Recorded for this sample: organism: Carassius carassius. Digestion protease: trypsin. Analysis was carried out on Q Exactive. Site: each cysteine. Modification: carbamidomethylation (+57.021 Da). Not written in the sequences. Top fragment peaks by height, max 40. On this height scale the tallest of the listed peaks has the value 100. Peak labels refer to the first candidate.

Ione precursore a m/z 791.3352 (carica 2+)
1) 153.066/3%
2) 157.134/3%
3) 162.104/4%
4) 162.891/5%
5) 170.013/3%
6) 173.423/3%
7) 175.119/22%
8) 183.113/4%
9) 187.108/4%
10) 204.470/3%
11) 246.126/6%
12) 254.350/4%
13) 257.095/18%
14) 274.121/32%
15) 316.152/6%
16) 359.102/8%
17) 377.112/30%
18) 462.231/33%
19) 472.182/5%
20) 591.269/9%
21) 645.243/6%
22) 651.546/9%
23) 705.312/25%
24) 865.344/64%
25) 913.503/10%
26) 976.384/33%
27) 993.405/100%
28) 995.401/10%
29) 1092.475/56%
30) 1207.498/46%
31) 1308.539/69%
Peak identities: 175.119 (y1), 246.126 (a2), 274.121 (b2), 316.152 (int. TDV), 359.102 (int. CTD-H2O), 377.112 (int. CTD), 462.231 (y4), 472.182 (b4-H2O), 591.269 (y5), 705.312 (y6), 865.344 (y7), 976.384 (y8-NH3), 993.405 (y8), 1092.475 (y9), 1207.498 (y10), 1308.539 (y11)
Potential peptides: {"ICTDVQCNEGTER": "high, 99%"}
Mass error: -0.0 ppm
Measured neutral mass: 1580.656 Da